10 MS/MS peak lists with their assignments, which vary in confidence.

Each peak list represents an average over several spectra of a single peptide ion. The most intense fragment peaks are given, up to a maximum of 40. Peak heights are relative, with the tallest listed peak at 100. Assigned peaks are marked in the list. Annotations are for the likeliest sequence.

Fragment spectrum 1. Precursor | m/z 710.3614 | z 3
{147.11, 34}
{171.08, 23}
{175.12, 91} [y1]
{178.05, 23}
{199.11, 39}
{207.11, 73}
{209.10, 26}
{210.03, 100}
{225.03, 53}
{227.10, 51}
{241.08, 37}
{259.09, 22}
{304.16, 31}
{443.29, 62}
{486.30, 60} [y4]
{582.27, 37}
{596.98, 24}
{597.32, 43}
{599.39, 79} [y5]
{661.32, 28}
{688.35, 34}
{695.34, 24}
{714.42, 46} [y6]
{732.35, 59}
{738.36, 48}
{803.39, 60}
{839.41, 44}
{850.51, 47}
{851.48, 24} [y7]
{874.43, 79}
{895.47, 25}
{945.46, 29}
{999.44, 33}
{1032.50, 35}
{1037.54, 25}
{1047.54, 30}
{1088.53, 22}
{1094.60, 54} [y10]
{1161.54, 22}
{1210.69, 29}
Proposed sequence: A(me3)YPEQSM(ox)AVAATHDLPTLR
P(correct): 90%
Mods: trimethylation on A1 and oxidation on M7
From protein: 4-alpha-glucanotransferase (malQ, P15977)
Taxon: Escherichia coli

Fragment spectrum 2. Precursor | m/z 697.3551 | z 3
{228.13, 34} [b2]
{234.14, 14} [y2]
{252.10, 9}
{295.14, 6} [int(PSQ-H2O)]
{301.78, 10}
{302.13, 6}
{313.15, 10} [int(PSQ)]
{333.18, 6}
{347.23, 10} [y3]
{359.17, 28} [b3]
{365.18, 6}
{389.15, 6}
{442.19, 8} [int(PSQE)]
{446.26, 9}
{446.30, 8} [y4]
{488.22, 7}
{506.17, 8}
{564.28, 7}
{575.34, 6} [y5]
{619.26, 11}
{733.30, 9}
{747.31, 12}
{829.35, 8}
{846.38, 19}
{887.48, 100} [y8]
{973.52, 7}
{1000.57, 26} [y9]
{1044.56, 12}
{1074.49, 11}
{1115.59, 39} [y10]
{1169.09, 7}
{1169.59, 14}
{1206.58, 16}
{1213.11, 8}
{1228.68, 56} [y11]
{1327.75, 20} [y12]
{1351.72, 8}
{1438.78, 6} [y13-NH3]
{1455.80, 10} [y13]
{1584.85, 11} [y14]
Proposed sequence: INMM(ox)EQVLDIPSQEVISK
P(correct): 90%
Runners-up: INM(ox)MEQVLDIPSQEVISK (10%)
Mods: oxidation on M4
From protein: Protein QmcA (qmcA, P0AA53)
Taxon: Escherichia coli

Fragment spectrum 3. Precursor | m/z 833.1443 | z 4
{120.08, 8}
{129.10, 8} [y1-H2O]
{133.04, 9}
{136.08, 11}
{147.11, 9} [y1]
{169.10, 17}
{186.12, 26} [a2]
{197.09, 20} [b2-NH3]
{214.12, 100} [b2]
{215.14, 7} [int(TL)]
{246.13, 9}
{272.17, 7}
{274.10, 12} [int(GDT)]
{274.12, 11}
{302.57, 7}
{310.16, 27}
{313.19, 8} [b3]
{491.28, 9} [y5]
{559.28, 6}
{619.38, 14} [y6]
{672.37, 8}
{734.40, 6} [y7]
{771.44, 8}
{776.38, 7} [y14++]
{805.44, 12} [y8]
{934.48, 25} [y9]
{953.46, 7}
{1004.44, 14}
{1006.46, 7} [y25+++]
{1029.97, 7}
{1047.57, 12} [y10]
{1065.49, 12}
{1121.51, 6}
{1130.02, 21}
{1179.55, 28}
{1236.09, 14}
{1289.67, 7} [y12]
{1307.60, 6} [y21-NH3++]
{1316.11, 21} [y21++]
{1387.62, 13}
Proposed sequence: VNVGDTLC(gsh)IVEAMKMMNQIEADKSGTVK
P(correct): 90%
Mods: glutathionylation on C8
From protein: Biotin carboxyl carrier protein of acetyl-CoA carboxylase (accB, P0ABD8)
Taxon: Escherichia coli

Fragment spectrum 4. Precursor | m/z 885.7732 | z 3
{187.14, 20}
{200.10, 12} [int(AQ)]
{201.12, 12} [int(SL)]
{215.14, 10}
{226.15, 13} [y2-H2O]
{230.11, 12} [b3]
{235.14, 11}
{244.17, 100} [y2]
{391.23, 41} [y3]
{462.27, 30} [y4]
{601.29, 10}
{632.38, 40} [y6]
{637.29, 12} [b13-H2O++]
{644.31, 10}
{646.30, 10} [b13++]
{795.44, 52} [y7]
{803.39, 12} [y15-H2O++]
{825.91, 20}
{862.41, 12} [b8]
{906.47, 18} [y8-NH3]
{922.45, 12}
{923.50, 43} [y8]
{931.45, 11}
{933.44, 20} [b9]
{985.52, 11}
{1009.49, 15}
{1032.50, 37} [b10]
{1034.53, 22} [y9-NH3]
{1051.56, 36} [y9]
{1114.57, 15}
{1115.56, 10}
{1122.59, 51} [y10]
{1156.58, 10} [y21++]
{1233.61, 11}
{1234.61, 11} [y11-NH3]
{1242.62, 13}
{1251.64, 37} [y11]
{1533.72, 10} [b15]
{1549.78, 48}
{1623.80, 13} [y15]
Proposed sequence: TAGNGQFK(cm)AVGDSLEAQQYGIAFPK
P(correct): 99%
Mods: carboxymethylation on K8
From protein: Glutamine-binding periplasmic protein (glnH, P0AEQ3)
Taxon: Escherichia coli

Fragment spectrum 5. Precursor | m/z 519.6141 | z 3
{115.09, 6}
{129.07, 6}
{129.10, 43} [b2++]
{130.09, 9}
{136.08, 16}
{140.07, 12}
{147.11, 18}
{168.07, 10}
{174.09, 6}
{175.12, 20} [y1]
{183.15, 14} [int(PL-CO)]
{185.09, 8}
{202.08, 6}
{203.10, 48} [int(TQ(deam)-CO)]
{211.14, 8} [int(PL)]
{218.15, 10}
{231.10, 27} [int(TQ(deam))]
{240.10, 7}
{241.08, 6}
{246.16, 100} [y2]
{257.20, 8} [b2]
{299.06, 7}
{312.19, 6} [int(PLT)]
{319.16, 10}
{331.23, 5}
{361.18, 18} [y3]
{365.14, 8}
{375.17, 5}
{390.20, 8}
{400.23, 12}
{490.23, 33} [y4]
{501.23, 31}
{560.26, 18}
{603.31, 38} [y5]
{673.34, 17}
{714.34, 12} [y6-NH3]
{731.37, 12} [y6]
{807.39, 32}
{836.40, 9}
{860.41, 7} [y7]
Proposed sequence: KKPLTQ(deam)EQLEDAR
P(correct): 98%
Mods: deamidation on Q6

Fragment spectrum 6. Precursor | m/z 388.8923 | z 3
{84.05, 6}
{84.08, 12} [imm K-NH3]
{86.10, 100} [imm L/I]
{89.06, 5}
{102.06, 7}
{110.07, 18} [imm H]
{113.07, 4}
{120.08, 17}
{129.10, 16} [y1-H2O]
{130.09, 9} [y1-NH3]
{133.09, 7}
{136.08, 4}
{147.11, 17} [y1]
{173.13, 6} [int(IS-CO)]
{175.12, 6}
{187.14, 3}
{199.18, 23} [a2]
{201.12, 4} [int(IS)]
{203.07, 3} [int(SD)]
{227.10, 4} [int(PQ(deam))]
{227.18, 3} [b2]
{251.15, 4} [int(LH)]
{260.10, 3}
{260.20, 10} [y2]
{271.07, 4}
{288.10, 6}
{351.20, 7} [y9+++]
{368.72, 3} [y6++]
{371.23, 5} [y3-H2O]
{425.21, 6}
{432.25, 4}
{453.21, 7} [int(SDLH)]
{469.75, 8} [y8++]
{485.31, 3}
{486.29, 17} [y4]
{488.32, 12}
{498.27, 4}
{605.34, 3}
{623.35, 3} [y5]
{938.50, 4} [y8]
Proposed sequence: LISDLHPQ(deam)LK
P(correct): 99%
Mods: deamidation on Q8
From protein: N-acetyl-gamma-glutamyl-phosphate reductase (argC, P11446)
Taxon: Escherichia coli

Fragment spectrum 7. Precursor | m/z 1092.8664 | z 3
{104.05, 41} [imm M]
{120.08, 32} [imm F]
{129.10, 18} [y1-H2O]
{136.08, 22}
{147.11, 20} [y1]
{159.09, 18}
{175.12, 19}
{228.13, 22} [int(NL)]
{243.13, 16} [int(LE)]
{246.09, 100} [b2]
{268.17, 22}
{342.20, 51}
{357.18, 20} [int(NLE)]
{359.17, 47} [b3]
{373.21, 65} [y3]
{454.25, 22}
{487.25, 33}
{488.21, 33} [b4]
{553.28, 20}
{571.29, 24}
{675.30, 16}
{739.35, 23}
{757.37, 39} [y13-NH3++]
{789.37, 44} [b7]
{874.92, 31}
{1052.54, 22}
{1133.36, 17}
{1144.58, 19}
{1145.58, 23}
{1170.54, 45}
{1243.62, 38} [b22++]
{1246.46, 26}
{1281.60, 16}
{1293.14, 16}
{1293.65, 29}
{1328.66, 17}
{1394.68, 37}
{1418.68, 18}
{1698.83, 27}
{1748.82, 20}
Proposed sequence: MNLEMAVTEEMLAIAVETKPHFCCLVPEK
P(correct): 90%
Mods: none
From protein: Pyridoxine 5'-phosphate synthase (pdxJ, P0A794)
Taxon: Escherichia coli

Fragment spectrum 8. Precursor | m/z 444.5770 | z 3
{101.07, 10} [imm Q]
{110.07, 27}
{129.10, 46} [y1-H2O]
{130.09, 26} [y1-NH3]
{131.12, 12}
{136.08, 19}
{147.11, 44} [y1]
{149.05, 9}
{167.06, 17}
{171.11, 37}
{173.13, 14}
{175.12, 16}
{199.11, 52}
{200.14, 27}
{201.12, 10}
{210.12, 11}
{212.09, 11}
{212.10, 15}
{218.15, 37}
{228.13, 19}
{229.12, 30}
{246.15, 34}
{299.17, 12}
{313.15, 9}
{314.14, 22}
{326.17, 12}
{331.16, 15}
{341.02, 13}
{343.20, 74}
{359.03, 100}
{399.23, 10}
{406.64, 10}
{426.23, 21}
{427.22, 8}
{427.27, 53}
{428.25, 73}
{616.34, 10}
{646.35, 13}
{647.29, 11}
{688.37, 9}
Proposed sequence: KQATQGDELTIK
P(correct): 60%

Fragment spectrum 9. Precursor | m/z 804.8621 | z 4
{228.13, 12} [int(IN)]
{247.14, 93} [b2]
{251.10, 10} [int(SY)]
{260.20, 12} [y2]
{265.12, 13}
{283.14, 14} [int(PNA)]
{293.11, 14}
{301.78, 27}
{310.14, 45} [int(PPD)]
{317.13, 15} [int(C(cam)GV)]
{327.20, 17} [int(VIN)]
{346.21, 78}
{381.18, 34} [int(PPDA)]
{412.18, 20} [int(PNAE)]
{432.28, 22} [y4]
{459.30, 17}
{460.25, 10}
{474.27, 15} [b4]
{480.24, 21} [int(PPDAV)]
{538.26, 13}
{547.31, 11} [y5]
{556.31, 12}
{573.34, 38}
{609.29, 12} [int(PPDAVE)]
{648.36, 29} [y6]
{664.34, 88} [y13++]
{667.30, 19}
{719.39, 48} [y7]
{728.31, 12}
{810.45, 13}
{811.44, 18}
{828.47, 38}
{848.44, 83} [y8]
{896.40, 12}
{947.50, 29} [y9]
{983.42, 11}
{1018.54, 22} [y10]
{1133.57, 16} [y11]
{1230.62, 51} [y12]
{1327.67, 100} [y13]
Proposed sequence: FVINPGT(ph)PNAEC(cam)GVSYCPPDAVEATDTALK
P(correct): 65%
Runners-up: FVINPGTPNAEC(cam)GVS(ph)YCPPDAVEATDTALK (10%); FVINPGTPNAEC(cam)GVSY(ph)CPPDAVEATDTALK (10%)
From protein: Fe/S biogenesis protein NfuA (nfuA, P63020)
Taxon: Escherichia coli

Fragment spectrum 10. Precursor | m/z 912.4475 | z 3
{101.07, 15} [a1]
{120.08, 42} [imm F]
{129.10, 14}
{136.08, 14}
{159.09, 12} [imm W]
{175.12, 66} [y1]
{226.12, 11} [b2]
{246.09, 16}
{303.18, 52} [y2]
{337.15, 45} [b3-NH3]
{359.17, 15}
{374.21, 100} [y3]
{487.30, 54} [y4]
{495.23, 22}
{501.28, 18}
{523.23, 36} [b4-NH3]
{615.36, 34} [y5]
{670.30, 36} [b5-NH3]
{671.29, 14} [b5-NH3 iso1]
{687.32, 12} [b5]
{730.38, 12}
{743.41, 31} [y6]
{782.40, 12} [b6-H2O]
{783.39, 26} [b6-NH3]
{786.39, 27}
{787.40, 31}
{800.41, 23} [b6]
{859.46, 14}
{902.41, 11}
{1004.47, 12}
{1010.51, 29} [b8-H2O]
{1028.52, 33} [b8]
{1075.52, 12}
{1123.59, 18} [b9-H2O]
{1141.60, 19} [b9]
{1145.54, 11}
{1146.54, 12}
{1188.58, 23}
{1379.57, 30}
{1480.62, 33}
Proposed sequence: QPQWFILDLLTCTSENCQQLAQR
P(correct): 99%
Mods: none
From protein: Uncharacterized oxidoreductase YciK (yciK, P31808)
Taxon: Escherichia coli

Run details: This sample is of Escherichia coli origin. The method of fragmentation was HCD.